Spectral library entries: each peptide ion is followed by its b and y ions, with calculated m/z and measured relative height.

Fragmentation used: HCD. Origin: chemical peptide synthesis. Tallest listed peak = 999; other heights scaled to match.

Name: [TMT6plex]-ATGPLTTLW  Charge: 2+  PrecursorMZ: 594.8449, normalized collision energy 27
#1 205.097,"400" y1
#2 318.181,"271" y2
#3 459.276,"143" b3
#4 669.413,"471" b5
#5 770.461,"285" b6
#6 871.509,"999" b7
#7 984.593,"585" b8

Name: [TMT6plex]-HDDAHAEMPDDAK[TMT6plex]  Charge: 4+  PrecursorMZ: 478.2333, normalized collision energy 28
#1 224.160,"50" y2++
#2 281.674,"10" y3++
#3 335.824,"100" b7+++
#4 376.276,"829" y1
#5 379.505,"30" b8+++
#6 387.713,"50" y5++
#7 403.193,"130" b5++
#8 438.712,"140" b6++
#9 447.313,"240" y2
#10 450.198,"20" b10+++
#11 482.256,"20" b2
#12 488.540,"10" b11+++
#13 503.233,"999" b7++
#14 562.340,"170" y3
#15 568.753,"509" b8++
#16 597.283,"60" b3
#17 668.320,"30" b4
#18 674.793,"110" b10++
#19 677.367,"50" y4
#20 732.307,"180" b11++
#21 805.379,"20" b5
#22 1005.459,"10" b7

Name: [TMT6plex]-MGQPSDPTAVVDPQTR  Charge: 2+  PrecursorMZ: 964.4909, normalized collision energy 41
#1 175.119,"120" y1
#2 276.167,"30" y2
#3 361.211,"100" b1
#4 404.225,"10" y3
#5 418.232,"150" b2
#6 501.278,"999" y4
#7 546.291,"200" b3
#8 730.376,"20" b5
#9 845.402,"170" b6
#10 1043.503,"10" b8
#11 1083.579,"100" y10
#12 1114.540,"20" b9

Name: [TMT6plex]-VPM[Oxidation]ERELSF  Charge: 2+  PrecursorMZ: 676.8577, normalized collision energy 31
#1 166.086,"53" y1
#2 253.118,"92" y2
#3 329.239,"999" b1
#4 429.739,"66" b5++
#5 494.260,"53" b6++
#6 495.245,"26" y4
#7 512.742,"39" y8++
#8 550.802,"53" b7++
#9 573.327,"39" b3
#10 594.318,"92" b8++
#11 651.346,"131" y5
#12 702.369,"53" b4
#13 780.389,"39" y6
#14 1024.477,"749" y8

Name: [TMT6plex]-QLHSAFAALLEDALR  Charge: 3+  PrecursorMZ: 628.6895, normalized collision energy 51
#1 120.081,"270" immonium F
#2 175.119,"340" y1
#3 288.203,"40" y2
#4 304.690,"500" b3++
#5 348.206,"470" b4++
#6 358.229,"999" b1
#7 359.240,"360" y3
#8 383.724,"140" b5++
#9 457.258,"60" b6++
#10 471.313,"939" b2
#11 474.267,"80" y4
#12 492.777,"20" b7++
#13 603.310,"50" y5
#14 608.372,"90" b3
#15 695.404,"40" b4
#16 716.394,"70" y6
#17 766.441,"30" b5
#18 829.478,"30" y7
#19 900.515,"40" y8
#20 971.552,"20" y9
#21 1118.620,"10" y10

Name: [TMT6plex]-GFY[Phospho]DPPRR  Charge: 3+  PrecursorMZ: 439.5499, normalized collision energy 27
#1 175.119,"30" y1
#2 214.640,"30" y3++
#3 263.166,"999" y4++
#4 428.273,"30" y3
#5 792.317,"250" b4

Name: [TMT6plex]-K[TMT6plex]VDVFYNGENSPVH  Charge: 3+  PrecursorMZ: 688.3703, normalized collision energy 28
#1 156.077,"999" y1
#2 255.145,"30" y2
#3 294.218,"30" b1++
#4 343.752,"10" b2++
#5 352.198,"250" y3
#6 401.265,"440" b3++
#7 439.230,"50" y4
#8 450.800,"100" b4++
#9 524.334,"190" b5++
#10 553.273,"30" y5
#11 587.428,"30" b1
#12 605.865,"110" b6++
#13 662.887,"120" b7++
#14 691.398,"90" b8++
#15 739.337,"40" y7
#16 755.919,"250" b9++
#17 801.523,"60" b3
#18 812.940,"230" b10++
#19 853.380,"30" y8
#20 856.456,"400" b11++
#21 900.592,"20" b4
#22 904.983,"30" b12++
#23 954.517,"260" b13++
#24 1016.443,"30" y9
#25 1047.660,"30" b5
#26 1163.512,"20" y10
#27 1210.724,"20" b6
#28 1262.580,"40" y11

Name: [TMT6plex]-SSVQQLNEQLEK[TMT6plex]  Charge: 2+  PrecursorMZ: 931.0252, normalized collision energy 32
#1 317.202,"380" b1
#2 376.276,"999" y1
#3 404.234,"529" b2
#4 503.303,"709" b3
#5 505.318,"579" y2
#6 618.402,"460" y3
#7 631.361,"749" b4
#8 746.461,"480" y4
#9 759.420,"879" b5
#10 872.504,"569" b6
#11 875.504,"340" y5
#12 986.547,"330" b7
#13 989.547,"779" y6
#14 1102.631,"490" y7
#15 1115.589,"400" b8
#16 1230.689,"340" y8
#17 1243.648,"330" b9
#18 1356.732,"200" b10
#19 1358.748,"350" y9
#20 1457.816,"140" y10
#21 1485.775,"290" b11
#22 1544.848,"140" y11